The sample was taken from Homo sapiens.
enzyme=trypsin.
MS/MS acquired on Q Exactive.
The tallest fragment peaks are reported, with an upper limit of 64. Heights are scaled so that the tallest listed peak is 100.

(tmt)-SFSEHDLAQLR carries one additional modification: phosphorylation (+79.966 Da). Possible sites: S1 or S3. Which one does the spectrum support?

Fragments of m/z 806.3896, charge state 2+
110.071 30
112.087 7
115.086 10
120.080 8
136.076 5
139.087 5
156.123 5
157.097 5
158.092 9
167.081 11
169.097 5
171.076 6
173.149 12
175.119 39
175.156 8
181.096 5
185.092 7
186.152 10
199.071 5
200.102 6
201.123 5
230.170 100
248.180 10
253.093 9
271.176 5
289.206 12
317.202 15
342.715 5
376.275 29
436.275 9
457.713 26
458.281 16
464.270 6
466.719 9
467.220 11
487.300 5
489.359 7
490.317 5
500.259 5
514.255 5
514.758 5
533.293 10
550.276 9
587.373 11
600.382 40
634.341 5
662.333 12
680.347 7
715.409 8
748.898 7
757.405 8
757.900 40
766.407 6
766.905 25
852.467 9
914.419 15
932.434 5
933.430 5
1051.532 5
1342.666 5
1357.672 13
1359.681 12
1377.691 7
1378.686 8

ion(s): b1 at 317.202 and b2 at 464.270 | fits: S3 | does not fit: S1. The position is S3, as in (tmt)-SFS(ph)EHDLAQLR.

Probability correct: 99%
Labelled peaks:
230.170: intact tag
600.382: y5
175.119: y1
110.071: Imm-H
457.713: b6-H3PO4++
317.202: b1
914.419: b6-H3PO4
662.333: b4-H3PO4
289.206: a1
533.293: b3-H3PO4
158.092: y1-NH3
436.275: a2
852.467: y7
715.409: y6
757.405: parent-H3PO4++
120.080: Imm-F
112.087: Imm-R-NH3
464.270: b2
514.758: b7-H3PO4++ 13C
487.300: y4
514.255: b7-H3PO4++
271.176: y2-NH3